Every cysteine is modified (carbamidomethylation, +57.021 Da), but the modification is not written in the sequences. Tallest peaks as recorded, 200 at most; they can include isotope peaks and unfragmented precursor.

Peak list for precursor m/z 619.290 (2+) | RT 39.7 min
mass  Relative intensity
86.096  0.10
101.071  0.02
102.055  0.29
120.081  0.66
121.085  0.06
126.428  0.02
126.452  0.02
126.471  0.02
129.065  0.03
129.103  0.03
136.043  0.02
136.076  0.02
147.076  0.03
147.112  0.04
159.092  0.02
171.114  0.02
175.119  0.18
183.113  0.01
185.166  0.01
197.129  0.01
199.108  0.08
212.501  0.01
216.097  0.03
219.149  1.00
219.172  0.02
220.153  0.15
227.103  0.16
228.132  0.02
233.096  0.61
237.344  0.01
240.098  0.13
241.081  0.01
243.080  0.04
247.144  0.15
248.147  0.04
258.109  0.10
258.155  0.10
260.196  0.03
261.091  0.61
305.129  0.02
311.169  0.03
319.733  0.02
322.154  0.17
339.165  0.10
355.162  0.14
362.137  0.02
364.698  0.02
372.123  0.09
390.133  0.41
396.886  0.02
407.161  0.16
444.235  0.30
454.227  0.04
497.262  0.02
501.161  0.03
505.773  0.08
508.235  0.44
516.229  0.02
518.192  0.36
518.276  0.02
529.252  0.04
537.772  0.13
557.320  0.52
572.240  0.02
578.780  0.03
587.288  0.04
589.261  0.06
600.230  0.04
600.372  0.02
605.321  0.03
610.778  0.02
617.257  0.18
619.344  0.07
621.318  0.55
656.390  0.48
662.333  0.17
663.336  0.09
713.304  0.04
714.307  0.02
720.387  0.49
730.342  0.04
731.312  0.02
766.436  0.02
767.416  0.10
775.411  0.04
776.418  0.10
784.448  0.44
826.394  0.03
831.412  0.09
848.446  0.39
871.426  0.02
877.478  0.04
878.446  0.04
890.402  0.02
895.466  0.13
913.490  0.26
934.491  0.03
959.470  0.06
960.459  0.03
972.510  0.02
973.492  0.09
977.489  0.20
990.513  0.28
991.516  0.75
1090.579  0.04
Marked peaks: 175.119 y(1); 322.154 y(2); 508.235 y(3); 621.318 y(4); 720.387 y(5); 848.446 y(6); 977.489 y(7); 537.772 y(8)^2; 261.091 b(2); 390.133 b(3); 518.192 b(4); 617.257 b(5); 730.342 b(6); 258.155 y(2)-CH4SO; 305.129 y(2)-NH3; 444.235 y(3)-CH4SO; 557.320 y(4)-CH4SO; 656.390 y(5)-CH4SO; 784.448 y(6)-CH4SO; 831.412 y(6)-NH3; 913.490 y(7)-CH4SO; 959.470 y(7)-H2O; 960.459 y(7)-NH3; 505.773 y(8)-CH4SO^2; 243.080 b(2)-H2O; 372.123 b(3)-H2O; 501.161 b(4)-NH3; 600.230 b(5)-NH3; 136.043 a(1); 233.096 a(2); 362.137 a(3); 589.261 a(5); 587.288 precursor-CH4SO^2; 610.778 precursor-NH3^2; 199.108 int PE-CO; 227.103 int PE; 228.132 int QV; 240.098 int EQ-H2O; 258.109 int EQ; 355.162 int PEQ; 454.227 int PEQV; 86.096 imm. L/I; 101.071 imm. Q; 102.055 imm. E; 159.092 imm. W
Proposed peptide: M[+31.9898]PEQVLWM[+15.9949]R [90%]
Chemical formula: C53H84N14O16S2
Cleavages seen: 8 of 8
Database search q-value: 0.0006
Protein's organism: Sordaria macrospora
Observed mass: 1236.565 Da
Stretches of unproven order: none

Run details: Species of origin: Sordaria macrospora. Recorded for this sample: strain: R19027 (wild type); genotype: wild type; genome: PRJNA391581; material: mycelium; time: 7 days; medium: BMM liquid medium; method: trypsin digestion, pH 8. Proteins were digested with trypsin.